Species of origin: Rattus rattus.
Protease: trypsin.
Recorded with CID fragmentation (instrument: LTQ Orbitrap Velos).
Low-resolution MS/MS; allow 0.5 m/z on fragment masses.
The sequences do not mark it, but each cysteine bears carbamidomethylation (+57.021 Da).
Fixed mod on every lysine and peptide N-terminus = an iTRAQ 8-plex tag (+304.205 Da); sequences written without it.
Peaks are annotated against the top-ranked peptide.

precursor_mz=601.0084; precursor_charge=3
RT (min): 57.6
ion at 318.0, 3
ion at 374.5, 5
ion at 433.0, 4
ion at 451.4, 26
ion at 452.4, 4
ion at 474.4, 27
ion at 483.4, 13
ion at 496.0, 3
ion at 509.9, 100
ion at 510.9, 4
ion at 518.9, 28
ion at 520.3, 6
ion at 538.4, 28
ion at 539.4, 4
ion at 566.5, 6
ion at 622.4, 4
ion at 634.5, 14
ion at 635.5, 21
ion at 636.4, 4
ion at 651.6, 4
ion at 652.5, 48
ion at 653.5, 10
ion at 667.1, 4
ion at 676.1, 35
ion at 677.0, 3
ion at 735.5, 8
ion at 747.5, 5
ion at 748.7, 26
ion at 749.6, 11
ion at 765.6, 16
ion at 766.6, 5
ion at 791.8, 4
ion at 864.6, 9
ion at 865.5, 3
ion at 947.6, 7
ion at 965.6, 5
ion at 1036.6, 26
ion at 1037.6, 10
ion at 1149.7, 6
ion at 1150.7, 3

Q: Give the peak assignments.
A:
* 509.9 = b(7)-H2O++
* 652.5 = y(3)
* 676.1 = b(10)++
* 518.9 = b(7)++
* 538.4 = y(2)
* 474.4 = b(6)-H2O++
* 451.4 = y(1)
* 1036.6 = b(7)
* 635.5 = y(3)-NH3
* 765.6 = y(4)
* 634.5 = y(3)-H2O
* 483.4 = b(6)++
* 1037.6 = b(7) isotope
* 653.5 = y(3) isotope
* 864.6 = b(5)
* 735.5 = b(4)
* 947.6 = b(6)-H2O
* 566.5 = b(8)-H2O++
* 1149.7 = b(8)
* 747.5 = y(4)-H2O
* 766.6 = y(4) isotope
* 965.6 = b(6)
* 539.4 = y(2) isotope
* 622.4 = b(3)
* 667.1 = b(10)-H2O++
* 433.0 = b(5)++
* 452.4 = y(1) isotope
* 636.4 = y(3)-NH3 isotope
* 1150.7 = b(8) isotope
* 865.5 = b(5) isotope

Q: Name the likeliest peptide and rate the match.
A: DTTLETALNSK
Confidence in the match: 99%

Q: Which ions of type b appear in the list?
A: b3, b4, b5, b6, b7, b8 and b10.

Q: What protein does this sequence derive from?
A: SWI/SNF-related matrix-associated actin-dependent regulator of chromatin a2 (Smarca2, Q6DUH4, Rattus norvegicus), residues 410 to 420 (other genes whose proteins hold it: 1).

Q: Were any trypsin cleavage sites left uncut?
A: No, none.

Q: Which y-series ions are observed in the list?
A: y1, y2, y3 and y4.